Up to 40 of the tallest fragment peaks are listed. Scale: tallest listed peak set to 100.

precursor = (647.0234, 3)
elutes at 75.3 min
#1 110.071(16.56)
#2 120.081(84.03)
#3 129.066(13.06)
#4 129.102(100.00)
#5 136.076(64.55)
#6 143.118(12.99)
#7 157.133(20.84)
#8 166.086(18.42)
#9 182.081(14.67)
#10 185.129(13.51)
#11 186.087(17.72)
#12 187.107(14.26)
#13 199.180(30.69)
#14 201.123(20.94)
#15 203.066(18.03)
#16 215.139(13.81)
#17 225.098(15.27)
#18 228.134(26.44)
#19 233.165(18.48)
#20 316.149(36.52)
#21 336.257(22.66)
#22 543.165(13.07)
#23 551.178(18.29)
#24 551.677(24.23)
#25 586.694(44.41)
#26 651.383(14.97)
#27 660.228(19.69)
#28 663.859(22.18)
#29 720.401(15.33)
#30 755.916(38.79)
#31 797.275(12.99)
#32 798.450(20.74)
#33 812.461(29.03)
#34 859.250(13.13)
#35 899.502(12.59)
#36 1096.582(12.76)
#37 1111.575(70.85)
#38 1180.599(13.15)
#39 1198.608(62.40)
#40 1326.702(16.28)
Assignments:
120.081: immonium F
136.076: immonium Y
157.133: internal IA-CO
182.081: y1+
185.129: internal IA
203.066: b2+
215.139: internal TI
316.149: b3+
651.383: y5+
663.859: y11++
720.401: y12++
755.916: y13++
798.450: y6+
812.461: y14++
899.502: y7+
1111.575: y9+
1180.599: y10-H2O+
1198.608: y10+
1326.702: y11+
Best candidate: SDIIAIKSPDTFVRTIY, probability 99%
Modified residues: none
Formula: C89H143N21O27
Precursor mass error: +1.1 ppm
Explained intensity: 55%
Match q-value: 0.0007
Residues whose order the peaks leave open: S1-D2, P9-D10, V13-I16

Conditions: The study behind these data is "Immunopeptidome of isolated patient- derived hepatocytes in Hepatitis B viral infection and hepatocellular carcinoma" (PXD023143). Organism of origin: Homo sapiens. The sample: extract: HLA-I bound peptides (immunoprecipitation). These peptides were analyzed without prior protease digestion. Mass spectrometer: Orbitrap Fusion Lumos. Fragmentation method: HCD.